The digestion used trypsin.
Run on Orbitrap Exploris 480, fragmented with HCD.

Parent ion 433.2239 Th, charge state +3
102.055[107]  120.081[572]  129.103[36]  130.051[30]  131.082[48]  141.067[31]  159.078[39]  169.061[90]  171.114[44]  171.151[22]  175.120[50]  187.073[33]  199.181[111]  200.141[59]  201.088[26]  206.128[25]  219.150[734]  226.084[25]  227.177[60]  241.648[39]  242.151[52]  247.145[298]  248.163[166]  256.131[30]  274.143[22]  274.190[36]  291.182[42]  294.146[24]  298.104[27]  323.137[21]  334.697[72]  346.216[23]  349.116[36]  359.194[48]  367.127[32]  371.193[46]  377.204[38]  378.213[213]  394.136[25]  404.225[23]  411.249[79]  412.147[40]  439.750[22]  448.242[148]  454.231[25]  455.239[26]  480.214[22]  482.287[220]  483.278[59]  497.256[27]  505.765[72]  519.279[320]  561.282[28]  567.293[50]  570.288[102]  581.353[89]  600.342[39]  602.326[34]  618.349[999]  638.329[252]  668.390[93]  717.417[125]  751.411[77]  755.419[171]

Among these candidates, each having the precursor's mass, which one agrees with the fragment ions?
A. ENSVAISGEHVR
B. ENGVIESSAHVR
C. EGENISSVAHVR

The answer is EGENISSVAHVR, option C. Matched fragment ions of the b and y series: 4 for A, 6 for B and 13 for C.

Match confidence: confident
Marked peaks: 175.120: y1 | 274.190: y2 | 411.249: y3 | 206.128: y3^2 | 482.287: y4 | 241.648: y4^2 | 581.353: y5 | 291.182: y5^2 | 668.390: y6 | 334.697: y6^2 | 755.419: y7 | 378.213: y7^2 | 187.073: b2 | 169.061: b2-18 | 298.104: b3-18 | 412.147: b4-18 | 102.055: a1 | 159.078: a2 | 256.131: SSV-18 internal | 274.143: SSV internal
Likely interfering peptide: FVVAAETK [z=2] - 247.145: b2 | 248.163: y2 | 346.216: b3 | 377.204: y3 | 448.242: y4 | 519.279: y5 | 618.349: y6 | 717.417: y7